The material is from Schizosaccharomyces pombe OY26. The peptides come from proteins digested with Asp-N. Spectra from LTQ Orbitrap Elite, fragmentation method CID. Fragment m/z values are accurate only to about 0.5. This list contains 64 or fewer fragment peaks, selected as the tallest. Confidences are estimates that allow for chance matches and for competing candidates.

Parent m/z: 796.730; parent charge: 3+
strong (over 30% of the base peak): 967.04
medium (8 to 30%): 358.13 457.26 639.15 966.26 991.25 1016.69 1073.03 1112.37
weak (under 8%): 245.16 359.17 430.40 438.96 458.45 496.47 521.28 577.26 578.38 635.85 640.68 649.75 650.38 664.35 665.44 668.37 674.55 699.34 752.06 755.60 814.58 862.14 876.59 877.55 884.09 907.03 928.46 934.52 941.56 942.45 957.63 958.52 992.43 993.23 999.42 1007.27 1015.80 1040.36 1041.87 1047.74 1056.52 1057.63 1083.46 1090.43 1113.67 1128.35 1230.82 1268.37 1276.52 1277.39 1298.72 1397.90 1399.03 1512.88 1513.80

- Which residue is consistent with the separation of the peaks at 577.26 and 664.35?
  Here the gap is 87.09, a match for serine (S) with its residue mass of 87.03.

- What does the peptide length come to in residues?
  Residue count: 21.

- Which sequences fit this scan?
  DEIVPLFNIAWVDPDSPEKGF
Reliability: 99%

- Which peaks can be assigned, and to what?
  245.16 -> b2; 358.13 -> b3; 359.17 -> b3 M+1; 457.26 -> b4; 458.45 -> b4 M+1; 577.26 -> y5; 639.15 -> y11++; 664.35 -> y6; 699.34 -> b12++; 814.58 -> b7; 876.59 -> y8; 877.55 -> y8 M+1; 928.46 -> b8; 966.26 -> y17++; 991.25 -> y9; 992.43 -> y9 M+1; 1073.03 -> y19++; 1083.46 -> b19++; 1090.43 -> y10; 1112.37 -> b20++ or b10; 1276.52 -> y11; 1298.72 -> b11; 1397.90 -> b12; 1399.03 -> b12 M+1; 1512.88 -> b13

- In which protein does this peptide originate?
  Acetyl-CoA carboxylase (cut6, P78820), residues 1674 to 1694.

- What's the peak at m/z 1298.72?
  m/z 1298.72 is labelled b11, which refers to the first 11 residues (DEIVPLFNIAW), charge 1+.